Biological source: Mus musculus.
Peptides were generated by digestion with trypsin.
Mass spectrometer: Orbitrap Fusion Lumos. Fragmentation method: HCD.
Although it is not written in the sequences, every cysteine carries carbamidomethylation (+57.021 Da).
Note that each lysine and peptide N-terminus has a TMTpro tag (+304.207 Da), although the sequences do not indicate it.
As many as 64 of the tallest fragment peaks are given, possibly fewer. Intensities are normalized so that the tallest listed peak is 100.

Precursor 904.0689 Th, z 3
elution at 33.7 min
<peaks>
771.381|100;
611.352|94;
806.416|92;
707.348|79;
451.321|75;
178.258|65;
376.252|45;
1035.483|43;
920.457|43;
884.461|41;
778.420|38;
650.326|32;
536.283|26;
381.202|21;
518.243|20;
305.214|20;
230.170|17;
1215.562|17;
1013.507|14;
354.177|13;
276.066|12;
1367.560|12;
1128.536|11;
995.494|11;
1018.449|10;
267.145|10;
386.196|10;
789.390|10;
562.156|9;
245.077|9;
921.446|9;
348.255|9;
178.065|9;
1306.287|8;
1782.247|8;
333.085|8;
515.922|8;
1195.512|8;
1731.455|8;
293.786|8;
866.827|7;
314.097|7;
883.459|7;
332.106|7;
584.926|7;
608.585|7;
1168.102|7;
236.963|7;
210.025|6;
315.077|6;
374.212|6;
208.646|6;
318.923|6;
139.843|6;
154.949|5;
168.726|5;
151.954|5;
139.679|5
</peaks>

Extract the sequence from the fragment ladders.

The precursor m/z of 904.0689 at charge 3+ translates to a neutral mass of 2709.185 Da.

Beginning at water plus a proton (19.018), read the y ions from the C-terminus:
y1 451.321: +432.303 = K(+304.21)
y2 611.352: +160.031 = C(+57.02)
y3 771.381: +160.029 = C(+57.02)
y4 884.461: +113.080 = L/I
y5 1013.507: +129.046 = E
y6 1128.536: +115.029 = D
y7 1215.562: +87.026 = S
MH+ - last y ion: 1494.63 = residues not identified by this step

With a proton (1.007) as the starting point, the b ladder from the N-terminus reads:
b1 376.252: +375.245 = A with the terminal +304.21
b2 536.283: +160.031 = C(+57.02)
b3 650.326: +114.043 = N
b4 707.348: +57.022 = G
b5 806.416: +99.068 = V
b6 920.457: +114.041 = N
b7 1035.483: +115.026 = D
b8 1195.512: +160.029 = C(+57.02)
b10 1367.560: +172.048 = a gap (could be D + G, in either order)

Between the cleavages of b 1367.560 and y 1215.562, by the precursor mass: 128.08 = Q

Sequence with mass gaps: ACNGVNDC[172.048 Da]QSDELCCK. Any L could be I.

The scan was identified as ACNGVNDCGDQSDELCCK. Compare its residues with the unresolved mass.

172.048 = GD (calculated 172.048)
Its calculated mass is 2709.175 Da, and the precursor gives 2709.185.

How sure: 0.99
Peak assignments:
245.077 → int DE
276.066 → int DC
305.214 → whole tag
333.085 → int DCG
348.255 → a1
376.252 → b1
386.196 → y3++
451.321 → y1
536.283 → b2
611.352 → y2
650.326 → b3
707.348 → b4
771.381 → y3
778.420 → a5
789.390 → b5-NH3
806.416 → b5
884.461 → y4
920.457 → b6
995.494 → y5-H2O
1013.507 → y5
1035.483 → b7
1128.536 → y6
1195.512 → b8
1215.562 → y7
1367.560 → b10